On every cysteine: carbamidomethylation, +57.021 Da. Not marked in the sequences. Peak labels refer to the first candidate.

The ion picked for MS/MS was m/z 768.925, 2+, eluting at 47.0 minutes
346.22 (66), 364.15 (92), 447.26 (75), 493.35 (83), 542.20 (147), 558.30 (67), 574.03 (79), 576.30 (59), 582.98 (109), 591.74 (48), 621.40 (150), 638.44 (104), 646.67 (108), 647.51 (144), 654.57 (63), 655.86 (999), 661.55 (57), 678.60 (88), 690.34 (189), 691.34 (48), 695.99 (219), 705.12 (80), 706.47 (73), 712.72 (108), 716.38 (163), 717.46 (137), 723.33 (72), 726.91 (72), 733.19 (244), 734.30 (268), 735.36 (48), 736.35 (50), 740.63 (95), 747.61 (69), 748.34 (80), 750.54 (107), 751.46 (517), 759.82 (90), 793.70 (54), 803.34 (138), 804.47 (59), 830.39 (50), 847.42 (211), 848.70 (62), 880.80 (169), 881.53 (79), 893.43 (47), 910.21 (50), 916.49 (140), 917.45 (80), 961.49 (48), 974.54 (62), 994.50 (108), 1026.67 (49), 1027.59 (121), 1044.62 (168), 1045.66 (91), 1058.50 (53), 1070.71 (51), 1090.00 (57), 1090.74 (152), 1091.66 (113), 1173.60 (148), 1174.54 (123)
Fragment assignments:
* 447.26 = y4
* 576.30 = y5
* 690.34 = y6
* 803.34 = y7
* 916.49 = y8
* 1044.62 = y9
* 1173.60 = y10
* 655.86 = y11(2+)
* 712.72 = y12(2+)
* 364.15 = b3
* 493.35 = b4
* 621.40 = b5
* 734.30 = b6
* 847.42 = b7
* 961.49 = b8
* 1090.74 = b9
* 695.99 = b12(2+)
* 558.30 = y5-H2O
* 1026.67 = y9-H2O
* 1027.59 = y9-NH3
* 346.22 = b3-H2O
* 716.38 = b6-H2O
* 830.39 = b7-NH3
* 706.47 = a6
* 759.82 = p-H2O(2+)
* 691.34 = y6 isotope
* 735.36 = b6 isotope
* 804.47 = y7 isotope
* 917.45 = y8 isotope
* 1045.66 = y9 isotope
* 1091.66 = b9 isotope
* 1174.54 = y10 isotope
Peptide: LLHEQIINEGKDK 0.99
PTMs: none
Elemental formula: C67H113N19O22
Explained intensity: 58%
Source protein: Transmembrane channel-like protein (TMC5, A0A8C0Q0G1)
Protein's organism: Canis lupus
Stretches of unproven order: G10-D12

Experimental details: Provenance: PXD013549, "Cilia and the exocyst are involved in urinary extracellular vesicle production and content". Organism(s): Canis lupus familiaris. Recorded for this sample: strain: MDCK; material: extracellular vesicles from conditioned medium; medium: MEM with 5% exosome-depleted FBS; extract: ultracentrifugation pellet, tryptic digest. Enzymatic digestion was performed using trypsin. Instrument used: LTQ Orbitrap Elite. Expect fragment mass errors of up to 0.5 m/z.